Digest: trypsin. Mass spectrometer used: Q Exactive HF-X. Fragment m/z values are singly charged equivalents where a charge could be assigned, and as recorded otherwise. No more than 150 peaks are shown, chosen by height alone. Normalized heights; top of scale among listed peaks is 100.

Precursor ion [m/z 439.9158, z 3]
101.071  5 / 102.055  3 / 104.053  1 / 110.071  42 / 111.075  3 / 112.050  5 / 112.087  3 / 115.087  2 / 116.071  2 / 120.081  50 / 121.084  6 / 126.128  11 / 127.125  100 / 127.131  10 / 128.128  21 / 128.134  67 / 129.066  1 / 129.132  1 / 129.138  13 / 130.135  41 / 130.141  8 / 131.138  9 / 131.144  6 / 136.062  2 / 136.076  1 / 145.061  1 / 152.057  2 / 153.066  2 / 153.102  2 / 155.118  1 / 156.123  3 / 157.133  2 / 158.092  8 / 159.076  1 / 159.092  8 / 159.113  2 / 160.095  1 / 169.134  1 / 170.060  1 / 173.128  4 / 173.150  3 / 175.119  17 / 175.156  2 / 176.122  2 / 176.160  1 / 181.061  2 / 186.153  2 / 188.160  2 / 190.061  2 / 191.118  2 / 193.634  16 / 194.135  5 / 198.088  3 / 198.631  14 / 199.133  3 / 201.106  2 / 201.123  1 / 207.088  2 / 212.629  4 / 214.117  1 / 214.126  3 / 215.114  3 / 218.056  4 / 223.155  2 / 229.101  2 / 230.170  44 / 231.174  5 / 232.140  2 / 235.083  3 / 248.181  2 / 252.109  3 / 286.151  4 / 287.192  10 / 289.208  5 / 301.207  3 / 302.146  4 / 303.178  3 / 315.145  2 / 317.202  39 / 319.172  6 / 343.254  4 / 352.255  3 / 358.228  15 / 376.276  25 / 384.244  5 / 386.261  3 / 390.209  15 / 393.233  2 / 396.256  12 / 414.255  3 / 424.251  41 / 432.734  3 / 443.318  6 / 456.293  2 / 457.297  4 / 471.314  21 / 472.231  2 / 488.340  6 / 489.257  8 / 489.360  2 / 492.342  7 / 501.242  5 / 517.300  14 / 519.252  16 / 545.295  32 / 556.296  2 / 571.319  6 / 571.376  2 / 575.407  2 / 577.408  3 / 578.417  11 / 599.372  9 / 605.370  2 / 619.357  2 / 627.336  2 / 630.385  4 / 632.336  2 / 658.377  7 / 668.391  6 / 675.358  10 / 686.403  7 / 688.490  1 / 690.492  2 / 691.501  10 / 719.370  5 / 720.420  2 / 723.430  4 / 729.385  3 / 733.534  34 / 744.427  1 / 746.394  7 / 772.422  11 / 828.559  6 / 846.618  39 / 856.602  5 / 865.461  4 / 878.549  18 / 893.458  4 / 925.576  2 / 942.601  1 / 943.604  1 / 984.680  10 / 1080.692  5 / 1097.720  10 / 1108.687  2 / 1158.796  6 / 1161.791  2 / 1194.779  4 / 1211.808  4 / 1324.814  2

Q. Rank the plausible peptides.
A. (+229.16)-AGLQSLEASGR
Confidence: 0.99

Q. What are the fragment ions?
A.
ion	m/z
reporter ion	127.13
reporter ion	128.13
whole tag	230.17
reporter ion	130.14
reporter ion	128.13
b3	471.31
y1	175.12
y5	519.25
y4	390.21
b2	358.23
reporter ion	129.14
reporter ion	126.13
reporter ion	127.13
b4	599.37
reporter ion	131.14
reporter ion	130.14
y1-17	158.09
b5	686.40
a3	443.32
b5-18	668.39
reporter ion	131.14
y3	319.17
Imm-Q	101.07
whole tag isotope	231.17
y5-18	501.24
y7	719.37
y3-17	302.15
b1	301.21
Imm-E	102.06
y2-17	215.11
Imm-R-17	112.09
y6	632.34
a4	571.38
y2	232.14
y1 isotope	176.12
reporter ion	129.13